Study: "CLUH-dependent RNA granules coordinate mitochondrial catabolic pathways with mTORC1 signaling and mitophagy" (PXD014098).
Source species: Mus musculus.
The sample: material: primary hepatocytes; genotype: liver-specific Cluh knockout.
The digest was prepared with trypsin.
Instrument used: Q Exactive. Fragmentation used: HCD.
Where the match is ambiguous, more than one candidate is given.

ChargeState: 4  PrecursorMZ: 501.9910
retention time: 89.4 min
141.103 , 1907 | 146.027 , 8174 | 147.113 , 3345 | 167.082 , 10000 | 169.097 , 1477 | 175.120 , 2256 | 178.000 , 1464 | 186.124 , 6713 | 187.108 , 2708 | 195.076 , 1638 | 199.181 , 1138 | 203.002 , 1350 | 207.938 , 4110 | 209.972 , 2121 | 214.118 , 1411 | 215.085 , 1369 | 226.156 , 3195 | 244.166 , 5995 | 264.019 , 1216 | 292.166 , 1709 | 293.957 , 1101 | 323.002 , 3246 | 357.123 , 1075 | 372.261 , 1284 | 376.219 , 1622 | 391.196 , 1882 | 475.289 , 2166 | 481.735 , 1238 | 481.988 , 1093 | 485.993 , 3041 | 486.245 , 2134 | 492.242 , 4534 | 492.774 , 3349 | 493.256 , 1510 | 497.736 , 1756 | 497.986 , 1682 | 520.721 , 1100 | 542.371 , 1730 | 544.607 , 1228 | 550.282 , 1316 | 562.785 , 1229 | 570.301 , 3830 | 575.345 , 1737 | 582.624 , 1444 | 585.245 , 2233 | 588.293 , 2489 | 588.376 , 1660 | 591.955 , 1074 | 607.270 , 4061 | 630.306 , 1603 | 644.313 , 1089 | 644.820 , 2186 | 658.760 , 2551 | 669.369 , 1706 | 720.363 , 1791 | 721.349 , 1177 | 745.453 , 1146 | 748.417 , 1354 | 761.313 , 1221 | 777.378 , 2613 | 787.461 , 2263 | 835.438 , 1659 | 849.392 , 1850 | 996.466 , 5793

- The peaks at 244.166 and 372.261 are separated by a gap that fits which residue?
  The step is 128.095; lysine (K) has residue mass 128.095 and matches it.

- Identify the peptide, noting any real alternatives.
  1. (pyro)-QMNQRFDHEM(ox)FGLKPK	0.99

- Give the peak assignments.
  y1 = 147.113, y2 = 244.166, y3 = 372.261, y5 = 542.371, y13³⁺ = 550.282, y14³⁺ = 588.293, b3 = 357.123, b8²⁺ = 520.721, b9²⁺ = 585.245, b10²⁺ = 658.760, y2-H2O = 226.156, a2 = 215.085, precursor-CH4SO⁴⁺ = 485.993, precursor-NH3⁴⁺ = 497.736, precursor-CH4SO⁴⁺ iso1 = 486.245, precursor-NH3⁴⁺ iso1 = 497.986

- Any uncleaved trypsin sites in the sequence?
  1 missed, following R5.

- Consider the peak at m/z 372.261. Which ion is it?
  m/z 372.261 is identified as y3, representing the last 3 residues (KPK), charge 1+.

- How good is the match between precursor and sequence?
  +0.2 ppm, based on a calculated m/z of 501.9909.

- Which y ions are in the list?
  y1, y2, y3, y5, y13 and y14.